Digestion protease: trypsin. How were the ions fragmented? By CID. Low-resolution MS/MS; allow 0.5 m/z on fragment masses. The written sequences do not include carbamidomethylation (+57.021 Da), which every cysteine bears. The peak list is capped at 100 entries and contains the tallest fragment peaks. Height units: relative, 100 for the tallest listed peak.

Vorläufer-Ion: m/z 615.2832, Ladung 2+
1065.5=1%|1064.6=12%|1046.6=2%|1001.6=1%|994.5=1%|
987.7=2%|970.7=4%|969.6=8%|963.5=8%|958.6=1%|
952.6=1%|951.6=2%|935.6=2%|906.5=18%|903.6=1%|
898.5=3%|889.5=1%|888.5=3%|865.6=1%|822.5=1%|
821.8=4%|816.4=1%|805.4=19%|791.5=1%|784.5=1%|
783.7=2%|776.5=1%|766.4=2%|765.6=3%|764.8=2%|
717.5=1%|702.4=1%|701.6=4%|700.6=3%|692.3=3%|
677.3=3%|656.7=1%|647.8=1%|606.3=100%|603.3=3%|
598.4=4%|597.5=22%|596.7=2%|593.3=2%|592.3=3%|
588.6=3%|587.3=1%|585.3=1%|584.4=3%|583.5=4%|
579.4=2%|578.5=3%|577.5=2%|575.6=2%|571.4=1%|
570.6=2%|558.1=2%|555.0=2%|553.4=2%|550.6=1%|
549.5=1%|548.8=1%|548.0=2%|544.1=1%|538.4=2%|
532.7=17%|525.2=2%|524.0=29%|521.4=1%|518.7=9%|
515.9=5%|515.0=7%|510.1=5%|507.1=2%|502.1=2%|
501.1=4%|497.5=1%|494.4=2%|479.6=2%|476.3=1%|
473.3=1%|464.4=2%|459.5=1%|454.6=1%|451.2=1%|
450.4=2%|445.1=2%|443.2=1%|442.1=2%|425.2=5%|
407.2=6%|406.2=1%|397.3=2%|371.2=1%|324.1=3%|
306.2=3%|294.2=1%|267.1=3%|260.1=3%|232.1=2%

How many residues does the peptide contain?
10 residues.

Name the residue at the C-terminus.
Phenylalanine, i.e. F.

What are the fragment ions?
267.1,y2+
306.2,y3-H2O+
324.1,y3+
425.2,y4+
524.0,b9-H2O++
532.7,b9++
606.3,parent-H2O++
692.3,b5+
805.4,b6+
888.5,b7-H2O+
906.5,b7+
963.5,b8+
1046.6,b9-H2O+
1064.6,b9+
1065.5,b9+ isotope

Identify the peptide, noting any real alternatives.
- YYHNNLTGTF - 99%